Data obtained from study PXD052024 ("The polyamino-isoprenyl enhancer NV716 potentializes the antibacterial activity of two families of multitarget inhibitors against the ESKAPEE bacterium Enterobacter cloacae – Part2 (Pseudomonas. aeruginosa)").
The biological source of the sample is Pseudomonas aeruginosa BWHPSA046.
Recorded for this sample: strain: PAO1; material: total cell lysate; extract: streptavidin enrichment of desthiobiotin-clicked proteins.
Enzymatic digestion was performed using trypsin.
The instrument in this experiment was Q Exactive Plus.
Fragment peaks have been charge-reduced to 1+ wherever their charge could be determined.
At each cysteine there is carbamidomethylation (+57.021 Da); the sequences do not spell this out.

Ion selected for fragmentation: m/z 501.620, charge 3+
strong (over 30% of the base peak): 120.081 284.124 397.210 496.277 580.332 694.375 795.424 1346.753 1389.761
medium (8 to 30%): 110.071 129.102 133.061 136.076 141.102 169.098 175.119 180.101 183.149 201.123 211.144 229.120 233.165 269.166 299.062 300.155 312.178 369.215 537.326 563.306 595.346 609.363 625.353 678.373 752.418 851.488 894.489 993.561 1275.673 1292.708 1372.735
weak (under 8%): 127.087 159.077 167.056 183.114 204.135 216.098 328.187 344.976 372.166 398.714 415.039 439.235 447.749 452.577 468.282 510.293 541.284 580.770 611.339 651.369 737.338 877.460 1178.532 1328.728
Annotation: {"y1": 175.119, "y2": 312.178, "y4": 580.332, "y5": 694.375, "y6": 795.424, "y7": 894.489, "y7^2": 447.749, "y8": 993.561, "y10^2": 611.339, "y11": 1292.708, "y12": 1389.761, "b2": 211.144, "b4": 397.210, "b5": 510.293, "b6": 609.363, "b12": 1328.728, "y4-NH3": 563.306, "y7-NH3": 877.460, "y7-NH3^2": 439.235, "y11-NH3": 1275.673, "y12-NH3": 1372.735, "a2": 183.149, "a4": 369.215, "int(PA-CO)": 141.102, "int(PA)": 169.098, "int(VT-H2O)": 183.114, "int(VT)": 201.123, "int(TN)": 216.098, "int(DL)": 229.120, "int(PAD)": 284.124, "int(ADL)": 300.155, "int(DLV)": 328.187, "int(PADLV)": 496.277, "int(PADLVV)": 595.346, "imm(H)": 110.071}
Proposed sequence: LPADLVVTNPK[Carbamyl]HR
Confidence: fairly confident, 90%
Other contenders: none in contention
Modifications: carbamylation on K11
Theoretical neutral mass: 1501.8365 Da
Source protein: Periplasmic nitrate reductase (napA, Q9I4G3)
Protein's organism: Pseudomonas aeruginosa
Residues the ladder does not order: P10-K11